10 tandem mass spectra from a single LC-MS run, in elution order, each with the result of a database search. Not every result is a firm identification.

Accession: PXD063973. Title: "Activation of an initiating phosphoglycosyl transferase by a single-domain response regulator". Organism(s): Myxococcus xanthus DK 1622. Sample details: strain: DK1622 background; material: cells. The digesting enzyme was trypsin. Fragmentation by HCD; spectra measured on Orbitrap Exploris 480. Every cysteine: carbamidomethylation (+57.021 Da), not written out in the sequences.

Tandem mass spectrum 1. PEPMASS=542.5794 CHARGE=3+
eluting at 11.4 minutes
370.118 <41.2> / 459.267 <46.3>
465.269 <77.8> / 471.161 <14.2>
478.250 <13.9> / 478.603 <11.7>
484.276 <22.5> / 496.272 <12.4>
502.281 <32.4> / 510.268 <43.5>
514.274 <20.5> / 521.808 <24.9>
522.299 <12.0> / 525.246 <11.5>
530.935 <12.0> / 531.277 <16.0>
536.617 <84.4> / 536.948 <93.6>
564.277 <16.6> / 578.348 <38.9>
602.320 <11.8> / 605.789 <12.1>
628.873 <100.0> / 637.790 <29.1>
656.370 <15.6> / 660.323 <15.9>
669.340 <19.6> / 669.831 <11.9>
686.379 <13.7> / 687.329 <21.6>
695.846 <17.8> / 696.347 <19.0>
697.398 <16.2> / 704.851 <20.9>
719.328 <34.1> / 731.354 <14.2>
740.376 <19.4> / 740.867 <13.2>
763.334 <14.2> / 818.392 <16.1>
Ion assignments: y4 531.277, y5 602.320, y7 818.392, y10 2+ 564.277, y11 2+ 637.790, y12 2+ 719.328, y11-CH4SO 2+ 605.789
Interpretation: TSYM(+15.99)ATHTDAQLDR
Estimated confidence: 0.90
Molecular formula: C66H104N20O26S; Theoretical neutral mass: 1624.7151 Da; Share of listed intensity explained: 13%; Protein match: Aminotransferase, class II (MXAN_3748, Q1D5Z3)

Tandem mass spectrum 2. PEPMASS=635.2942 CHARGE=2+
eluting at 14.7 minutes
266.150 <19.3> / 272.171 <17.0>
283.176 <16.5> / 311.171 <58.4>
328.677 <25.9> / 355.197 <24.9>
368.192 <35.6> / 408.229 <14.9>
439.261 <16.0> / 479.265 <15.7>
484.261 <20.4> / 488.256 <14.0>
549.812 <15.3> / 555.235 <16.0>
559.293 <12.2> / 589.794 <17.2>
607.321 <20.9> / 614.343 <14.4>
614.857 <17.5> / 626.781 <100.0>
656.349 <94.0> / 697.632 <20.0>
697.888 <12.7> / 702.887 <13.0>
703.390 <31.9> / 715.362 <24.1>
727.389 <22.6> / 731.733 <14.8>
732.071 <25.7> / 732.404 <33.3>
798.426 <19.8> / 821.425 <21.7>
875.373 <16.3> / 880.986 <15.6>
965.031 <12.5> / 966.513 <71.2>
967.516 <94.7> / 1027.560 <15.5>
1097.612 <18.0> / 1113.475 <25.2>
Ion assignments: y4 555.235, y9 1113.475, b6 715.362, b7 875.373, p-NH3 2+ 626.781
Interpretation: RGICVECYGR
Estimated confidence: 0.90
Molecular formula: C51H84N18O16S2; Theoretical neutral mass: 1268.5754 Da; Share of listed intensity explained: 17%; Protein match: DNA-directed RNA polymerase subunit beta' (rpoC, Q1D7U2)
Probable co-eluting peptide: AAPAAPAAQPKPPAPAPEKPAAAKPAAAPAQAGGR (5+, m/z 633.95): b4 311.171, b6 479.265, y5 488.256, y6 559.293, y7 656.349, y8 727.389, y9 798.426, y11 966.513

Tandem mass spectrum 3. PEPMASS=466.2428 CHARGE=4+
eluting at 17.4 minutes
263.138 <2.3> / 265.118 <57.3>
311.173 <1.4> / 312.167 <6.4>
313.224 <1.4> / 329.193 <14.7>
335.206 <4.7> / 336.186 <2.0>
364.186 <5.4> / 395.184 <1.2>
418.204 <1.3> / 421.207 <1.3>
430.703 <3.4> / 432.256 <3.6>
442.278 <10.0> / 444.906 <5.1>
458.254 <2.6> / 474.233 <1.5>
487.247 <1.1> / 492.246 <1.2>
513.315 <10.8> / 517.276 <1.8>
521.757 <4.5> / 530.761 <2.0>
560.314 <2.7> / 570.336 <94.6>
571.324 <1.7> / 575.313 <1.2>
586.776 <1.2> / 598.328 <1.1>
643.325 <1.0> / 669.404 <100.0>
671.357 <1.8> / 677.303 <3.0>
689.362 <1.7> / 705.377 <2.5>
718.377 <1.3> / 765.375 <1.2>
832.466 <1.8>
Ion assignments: y4 432.256, y5 560.314, y6 689.362, b7 2+ 395.184, b8 2+ 430.703, b9 2+ 487.247, b10 2+ 530.761, b10-H2O 2+ 521.757
Interpretation: HLGHQSEALSIEQGSLR
Estimated confidence: 0.90
Molecular formula: C78H128N26O27; Theoretical neutral mass: 1860.9442 Da; Share of listed intensity explained: 6%; Protein match: Rhs element Vgr family protein (MXAN_4800, Q1D312)

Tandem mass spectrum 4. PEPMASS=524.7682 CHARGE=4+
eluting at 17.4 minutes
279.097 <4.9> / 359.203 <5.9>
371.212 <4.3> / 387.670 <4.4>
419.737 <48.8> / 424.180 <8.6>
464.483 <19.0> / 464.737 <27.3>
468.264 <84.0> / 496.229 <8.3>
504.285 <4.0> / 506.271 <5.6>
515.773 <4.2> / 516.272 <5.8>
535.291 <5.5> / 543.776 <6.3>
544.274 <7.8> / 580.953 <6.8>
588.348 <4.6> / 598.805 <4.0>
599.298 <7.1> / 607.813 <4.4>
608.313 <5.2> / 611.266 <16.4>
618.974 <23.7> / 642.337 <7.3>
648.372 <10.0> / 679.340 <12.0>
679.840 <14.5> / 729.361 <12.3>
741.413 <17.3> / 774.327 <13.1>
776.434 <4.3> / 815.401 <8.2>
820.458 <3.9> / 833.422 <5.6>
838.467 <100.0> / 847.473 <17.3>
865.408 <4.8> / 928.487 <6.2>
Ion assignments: y15 2+ 815.401, y17 3+ 618.974, y17 4+ 464.483, b6-H2O 506.271, y17 4+ 13C 464.737
Interpretation: AGLPQGEAEKLGAEQAHYAR
Estimated confidence: 0.60

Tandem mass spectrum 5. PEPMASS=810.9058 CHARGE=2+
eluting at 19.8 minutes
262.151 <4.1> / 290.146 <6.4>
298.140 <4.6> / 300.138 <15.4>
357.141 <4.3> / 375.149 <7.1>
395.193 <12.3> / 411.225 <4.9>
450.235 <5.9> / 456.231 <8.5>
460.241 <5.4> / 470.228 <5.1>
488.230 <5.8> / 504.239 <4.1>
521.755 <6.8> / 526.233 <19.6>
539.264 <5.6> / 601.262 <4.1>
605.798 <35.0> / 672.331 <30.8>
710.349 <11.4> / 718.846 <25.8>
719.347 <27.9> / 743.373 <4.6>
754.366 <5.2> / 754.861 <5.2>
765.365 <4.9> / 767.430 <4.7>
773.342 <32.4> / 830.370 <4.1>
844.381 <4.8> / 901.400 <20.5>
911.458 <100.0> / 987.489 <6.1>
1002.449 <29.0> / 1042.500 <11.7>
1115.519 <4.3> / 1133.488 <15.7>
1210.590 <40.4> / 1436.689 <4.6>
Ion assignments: y2 262.151, y6 672.331, y7 743.373, y9 911.458, y9 2+ 456.231, y10 1042.500, y10 2+ 521.755, y12 1210.590, y12 2+ 605.798, y14 1436.689, y14 2+ 718.846, y15 2+ 754.366, b4 411.225, b7 710.349, APE internal 298.140, PAM internal 300.138, APEP internal 395.193, PEPAM internal 526.233, PAMPAA internal 539.264, y14 2+ 13C 719.347, y15 2+ 13C 754.861
Interpretation: IAPEPAMPAAPPSESR
Estimated confidence: 0.99
Molecular formula: C70H113N19O23S; Theoretical neutral mass: 1619.7977 Da; Share of listed intensity explained: 69%; Protein match: Valine--tRNA ligase (valS, Q1D3Z2)
Probable co-eluting peptide: TGTDLMTGAPGDVDDR (2+, m/z 810.86): y2 290.146, b4 375.149, y4 504.239, y7 773.342, y8 844.381, y9 901.400, y10 1002.449, y11 1133.488

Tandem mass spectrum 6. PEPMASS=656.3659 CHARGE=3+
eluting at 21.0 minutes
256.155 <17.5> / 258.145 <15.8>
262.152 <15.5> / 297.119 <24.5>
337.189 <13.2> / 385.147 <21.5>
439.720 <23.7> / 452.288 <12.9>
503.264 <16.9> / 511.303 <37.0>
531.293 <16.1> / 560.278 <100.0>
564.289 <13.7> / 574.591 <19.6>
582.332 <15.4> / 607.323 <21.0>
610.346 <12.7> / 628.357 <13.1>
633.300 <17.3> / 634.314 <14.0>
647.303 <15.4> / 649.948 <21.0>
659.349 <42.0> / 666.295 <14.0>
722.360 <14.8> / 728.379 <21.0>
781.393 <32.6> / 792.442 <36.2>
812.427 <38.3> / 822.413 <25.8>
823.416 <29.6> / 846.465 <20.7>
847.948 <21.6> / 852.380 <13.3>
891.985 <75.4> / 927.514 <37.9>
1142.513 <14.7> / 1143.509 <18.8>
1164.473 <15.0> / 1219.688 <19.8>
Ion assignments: y11 1219.688, y11 2+ 610.346, y14 2+ 792.442, y16 2+ 891.985, y17 2+ 927.514, y15-NH3 2+ 847.948
Interpretation: LAAQLNHPNVVQIHDLGK
Estimated confidence: 0.60
Probable co-eluting peptide: NAHSATTWSGQYVGGAEAR (3+, m/z 654.97): y5 503.264, y6 560.278, y7 659.349, y8 822.413

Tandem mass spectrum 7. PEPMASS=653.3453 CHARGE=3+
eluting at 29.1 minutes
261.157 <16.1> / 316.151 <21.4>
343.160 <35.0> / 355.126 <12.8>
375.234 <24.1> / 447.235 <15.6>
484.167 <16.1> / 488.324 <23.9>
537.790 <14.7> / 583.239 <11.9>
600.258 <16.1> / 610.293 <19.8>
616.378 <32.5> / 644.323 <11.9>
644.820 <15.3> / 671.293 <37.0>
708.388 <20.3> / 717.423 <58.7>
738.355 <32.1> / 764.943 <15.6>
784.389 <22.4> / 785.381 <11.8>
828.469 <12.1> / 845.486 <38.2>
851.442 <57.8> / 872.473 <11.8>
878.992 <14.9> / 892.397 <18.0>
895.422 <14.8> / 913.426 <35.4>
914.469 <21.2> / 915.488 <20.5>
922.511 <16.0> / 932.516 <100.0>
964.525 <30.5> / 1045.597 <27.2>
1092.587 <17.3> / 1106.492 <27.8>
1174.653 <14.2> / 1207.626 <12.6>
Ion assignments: y3 375.234, y4 488.324, y5 616.378, y6 717.423, y7 845.486, y8 932.516, y9 1045.597, y10 1174.653, y17 2+ 915.488, b6 600.258, b7 671.293, b8 784.389, b9 913.426, y7-NH3 828.469, b4-NH3 355.126, b5-NH3 484.167, b6-NH3 583.239, b9-H2O 895.422
Interpretation: QGDAEVALEISQTQLTVR
Estimated confidence: 0.99
Molecular formula: C82H140N24O31; Theoretical neutral mass: 1957.0116 Da; Share of listed intensity explained: 53%; Protein match: histidine kinase (MXAN_4432, Q1D420)

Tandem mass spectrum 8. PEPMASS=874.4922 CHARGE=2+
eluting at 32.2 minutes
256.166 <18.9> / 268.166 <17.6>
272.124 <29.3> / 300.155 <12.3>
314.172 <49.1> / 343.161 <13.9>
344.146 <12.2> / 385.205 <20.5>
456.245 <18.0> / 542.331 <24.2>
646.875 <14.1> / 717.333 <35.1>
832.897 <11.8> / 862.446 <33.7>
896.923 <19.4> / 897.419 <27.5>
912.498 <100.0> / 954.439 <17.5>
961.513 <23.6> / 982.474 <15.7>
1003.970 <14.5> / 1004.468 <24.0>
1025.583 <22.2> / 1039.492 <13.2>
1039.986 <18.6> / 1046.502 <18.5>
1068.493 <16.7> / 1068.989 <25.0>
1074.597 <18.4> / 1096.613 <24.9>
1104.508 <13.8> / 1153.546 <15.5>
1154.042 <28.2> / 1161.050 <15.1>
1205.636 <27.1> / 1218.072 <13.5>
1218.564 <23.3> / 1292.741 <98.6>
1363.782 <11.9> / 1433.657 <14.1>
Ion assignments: y5 542.331, y8 912.498, y9 1025.583, y10 1096.613, y12 1292.741, y12 2+ 646.875, y13 1363.782, b3 256.166, b4 385.205, b5 456.245, APV internal 268.166, AEA internal 272.124, LAE internal 314.172
Interpretation: ALAEAPVALPCLPVQAK
Estimated confidence: 0.90
Molecular formula: C79H134N20O22S; Theoretical neutral mass: 1746.9702 Da; Share of listed intensity explained: 46%; Protein match: Uncharacterized protein (MXAN_3383, Q1D6Z3)

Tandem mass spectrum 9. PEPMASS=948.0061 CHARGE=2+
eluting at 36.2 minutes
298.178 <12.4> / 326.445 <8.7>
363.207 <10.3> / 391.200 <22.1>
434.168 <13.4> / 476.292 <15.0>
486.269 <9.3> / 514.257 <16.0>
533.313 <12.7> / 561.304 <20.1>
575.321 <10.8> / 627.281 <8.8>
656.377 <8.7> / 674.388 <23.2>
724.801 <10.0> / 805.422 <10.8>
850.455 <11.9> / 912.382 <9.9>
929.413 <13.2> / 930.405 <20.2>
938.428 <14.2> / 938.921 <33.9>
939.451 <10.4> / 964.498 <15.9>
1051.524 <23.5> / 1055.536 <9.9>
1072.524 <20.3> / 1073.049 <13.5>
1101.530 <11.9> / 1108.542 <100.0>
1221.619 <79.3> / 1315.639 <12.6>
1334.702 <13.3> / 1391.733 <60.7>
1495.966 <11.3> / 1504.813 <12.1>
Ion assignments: y8 964.498, y9 1051.524, y10 1108.542, y11 1221.619, y12 1334.702, y13 1391.733, y14 1504.813, b4 391.200, b6 561.304, b7 674.388, b5-H2O 486.269, b7-H2O 656.377, a6 533.313
Interpretation: SGVFLGIIGSDYAQLQAR
Estimated confidence: 0.90
Molecular formula: C85H135N23O26; Theoretical neutral mass: 1893.9949 Da; Share of listed intensity explained: 56%; Protein match: Polyketide synthase (MXAN_4528, Q1D3S7)

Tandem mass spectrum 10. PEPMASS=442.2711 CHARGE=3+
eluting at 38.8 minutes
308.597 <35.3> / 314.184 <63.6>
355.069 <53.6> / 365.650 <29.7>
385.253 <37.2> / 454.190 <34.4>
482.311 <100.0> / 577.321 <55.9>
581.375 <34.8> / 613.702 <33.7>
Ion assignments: y3 385.253, y4 482.311, y5 581.375
Interpretation: LAGFEILVPPLR
Estimated confidence: 0.90
Molecular formula: C64H105N15O15; Theoretical neutral mass: 1323.7915 Da; Share of listed intensity explained: 36%; Protein match: Sigma-54 dependent transcriptional regulator, Fis family (MXAN_5048, Q1D2C0)